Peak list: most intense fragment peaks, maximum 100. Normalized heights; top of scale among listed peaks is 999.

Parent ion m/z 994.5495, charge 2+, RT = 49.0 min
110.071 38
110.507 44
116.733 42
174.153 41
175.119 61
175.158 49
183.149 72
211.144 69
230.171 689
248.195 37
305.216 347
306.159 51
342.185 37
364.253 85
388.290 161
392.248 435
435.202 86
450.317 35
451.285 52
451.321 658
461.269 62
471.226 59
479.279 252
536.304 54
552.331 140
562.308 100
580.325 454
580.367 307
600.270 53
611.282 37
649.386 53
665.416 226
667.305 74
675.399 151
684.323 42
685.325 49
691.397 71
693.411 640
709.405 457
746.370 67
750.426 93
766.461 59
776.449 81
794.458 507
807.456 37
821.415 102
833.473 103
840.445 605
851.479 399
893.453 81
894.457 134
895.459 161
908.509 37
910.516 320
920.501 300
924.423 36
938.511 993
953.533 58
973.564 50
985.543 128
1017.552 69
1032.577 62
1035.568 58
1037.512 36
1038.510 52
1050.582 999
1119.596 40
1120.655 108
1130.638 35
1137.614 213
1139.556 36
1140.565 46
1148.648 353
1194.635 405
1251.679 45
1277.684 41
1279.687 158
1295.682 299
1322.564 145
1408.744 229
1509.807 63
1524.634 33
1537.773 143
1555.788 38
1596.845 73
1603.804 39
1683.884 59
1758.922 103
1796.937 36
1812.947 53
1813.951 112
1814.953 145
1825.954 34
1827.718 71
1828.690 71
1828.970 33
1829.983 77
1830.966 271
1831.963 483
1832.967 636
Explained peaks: y1 +K(+304.21) 451.321, y2 +E 580.367, y3 +E 709.405, y4 +M 840.445, y5 +I 953.533, y6 +P 1050.582, y7 +S 1137.614, y8 +G 1194.635, y9 +T 1295.682, y11 +TL 1509.807, y12 +S 1596.845, b1 +(+304.21)-S 392.248, b2 +S 479.279, b3 +T 580.325, b4 +L 693.411, b5 +T 794.458, b6 +G 851.479, b7 +S 938.511, b8 +P 1035.568, b9 +I 1148.648, b10 +M 1279.687, b12 +EE 1537.773, y3-18 691.397, y6-18 1032.577, y7-18 1119.596, y9-18 1277.684, b2-18 461.269, b4-18 675.399, b5-18 776.449, b6-18 833.473, b7-18 920.501, b8-18 1017.552, b9-18 1130.638, a1 364.253, a2 451.285, a3 552.331, a4 665.416, a5 766.461, a7 910.516, a9 1120.655, p-18^2 985.543, int PI-28 183.149, int PI 211.144, int PIM 342.185, int PIME 471.226, int PIMEE 600.270, tag ion 305.216
Ranking:
- (+304.21)-SSTLTGSPIMEEK(+304.21) (confidence 99%)
Calculated monoisotopic mass: 1987.0793 Da | Error: +2.6 ppm | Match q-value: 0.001 | Protein match: Angiomotin (AMOT, Q4VCS5) | Protein's organism: Homo sapiens | Precursor neutral mass: 1987.084 Da | Peptide ends: one end was not made by the enzyme

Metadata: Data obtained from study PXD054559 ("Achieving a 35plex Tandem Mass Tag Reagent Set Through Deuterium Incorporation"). Sample from Homo sapiens. Sample details: material: cells. Digestion of the proteins employed trypsin. Fragmented by HCD.